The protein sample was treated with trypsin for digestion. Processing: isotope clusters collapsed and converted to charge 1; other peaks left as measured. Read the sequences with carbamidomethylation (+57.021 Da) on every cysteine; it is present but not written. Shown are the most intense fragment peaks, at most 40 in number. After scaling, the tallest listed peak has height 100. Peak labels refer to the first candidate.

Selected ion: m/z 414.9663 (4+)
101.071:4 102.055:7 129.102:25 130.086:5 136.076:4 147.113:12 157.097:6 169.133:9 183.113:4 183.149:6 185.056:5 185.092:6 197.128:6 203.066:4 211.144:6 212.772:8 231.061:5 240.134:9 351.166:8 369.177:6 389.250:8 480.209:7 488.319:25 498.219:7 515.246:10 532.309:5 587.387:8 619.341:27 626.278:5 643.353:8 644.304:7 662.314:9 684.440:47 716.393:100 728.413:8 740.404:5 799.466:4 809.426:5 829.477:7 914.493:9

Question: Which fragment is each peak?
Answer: y1 147.113 | y3 389.250 | y4 488.319 | y5 587.387 | y6 684.440 | y7 799.466 | y8 914.493 | y1-H2O 129.102 | y1-NH3 130.086 | b2-H2O 240.134 | b3-H2O 369.177 | b3-H2O++ 185.092 | b4-H2O 498.219 | b5-H2O 626.278 | a1 102.055 | int KEEQ 515.246 | immonium Q 101.071

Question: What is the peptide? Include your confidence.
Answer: EKEEQVDDPVVNKK (secure)